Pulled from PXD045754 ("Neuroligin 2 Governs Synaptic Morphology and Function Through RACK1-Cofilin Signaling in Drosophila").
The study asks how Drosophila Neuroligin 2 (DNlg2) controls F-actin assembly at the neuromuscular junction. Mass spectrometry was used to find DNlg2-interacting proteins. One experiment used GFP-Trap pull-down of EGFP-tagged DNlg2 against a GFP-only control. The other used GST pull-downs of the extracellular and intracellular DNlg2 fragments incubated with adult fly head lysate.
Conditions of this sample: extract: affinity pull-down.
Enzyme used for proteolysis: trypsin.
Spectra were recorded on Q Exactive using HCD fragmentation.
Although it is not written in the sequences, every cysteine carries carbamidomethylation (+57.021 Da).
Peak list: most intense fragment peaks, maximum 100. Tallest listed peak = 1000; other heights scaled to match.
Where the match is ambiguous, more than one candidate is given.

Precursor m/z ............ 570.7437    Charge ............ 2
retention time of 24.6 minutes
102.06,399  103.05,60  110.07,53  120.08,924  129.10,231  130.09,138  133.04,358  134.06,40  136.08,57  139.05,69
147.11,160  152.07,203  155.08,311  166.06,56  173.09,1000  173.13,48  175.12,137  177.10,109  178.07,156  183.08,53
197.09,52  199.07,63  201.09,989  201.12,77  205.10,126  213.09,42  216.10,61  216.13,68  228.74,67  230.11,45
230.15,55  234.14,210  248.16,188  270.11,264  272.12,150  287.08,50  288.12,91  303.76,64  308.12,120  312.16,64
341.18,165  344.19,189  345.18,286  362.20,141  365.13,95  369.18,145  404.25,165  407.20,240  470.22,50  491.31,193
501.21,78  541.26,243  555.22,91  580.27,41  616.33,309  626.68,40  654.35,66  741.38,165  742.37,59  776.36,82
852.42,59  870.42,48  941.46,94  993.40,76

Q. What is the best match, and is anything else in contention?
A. FGCCPDGVTK - 99%

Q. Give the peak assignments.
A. imm F 120.08, y1-H2O 129.10, y1-NH3 130.09, imm C(cam) 133.04, y1 147.11, a2 177.10, b2 205.10, y2-H2O 230.15, y2 248.16, int. PDG 270.11, int. DGV 272.12, b3 365.13, int. PDGV 369.18, y4 404.25, y6 616.33, y7 776.36

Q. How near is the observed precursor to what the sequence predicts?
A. The calculated m/z is 570.7443, so the error is -1.0 ppm.

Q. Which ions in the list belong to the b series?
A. b2 and b3.